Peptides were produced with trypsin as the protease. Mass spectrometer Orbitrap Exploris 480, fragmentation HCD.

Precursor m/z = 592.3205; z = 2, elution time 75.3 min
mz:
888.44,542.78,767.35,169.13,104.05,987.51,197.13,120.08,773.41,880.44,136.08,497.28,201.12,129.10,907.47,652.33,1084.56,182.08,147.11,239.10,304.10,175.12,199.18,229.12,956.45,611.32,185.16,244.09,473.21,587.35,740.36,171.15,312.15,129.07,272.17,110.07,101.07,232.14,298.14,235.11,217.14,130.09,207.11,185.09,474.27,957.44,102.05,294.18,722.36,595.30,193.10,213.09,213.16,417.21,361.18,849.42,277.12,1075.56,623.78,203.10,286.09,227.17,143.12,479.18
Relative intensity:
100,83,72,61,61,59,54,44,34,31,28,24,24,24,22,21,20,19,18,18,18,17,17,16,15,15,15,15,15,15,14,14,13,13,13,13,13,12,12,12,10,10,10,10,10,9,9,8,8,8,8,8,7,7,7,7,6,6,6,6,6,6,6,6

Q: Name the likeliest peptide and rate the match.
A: VPVDGELLEGR - 99%

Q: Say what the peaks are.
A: 175.12 y1, 232.14 y2, 361.18 y3, 474.27 y4, 587.35 y5, 294.18 y5^2, 773.41 y7, 888.44 y8, 987.51 y9, 1084.56 y10, 542.78 y10^2, 197.13 b2, 169.13 a2, 312.15 int. PVD, 102.05 immonium E
Probable co-eluting peptide: GDMLDGETAFK/2 at m/z 592.27, with 147.11 y1, 304.10 b3, 652.33 y6, 767.35 y7, 880.44 y8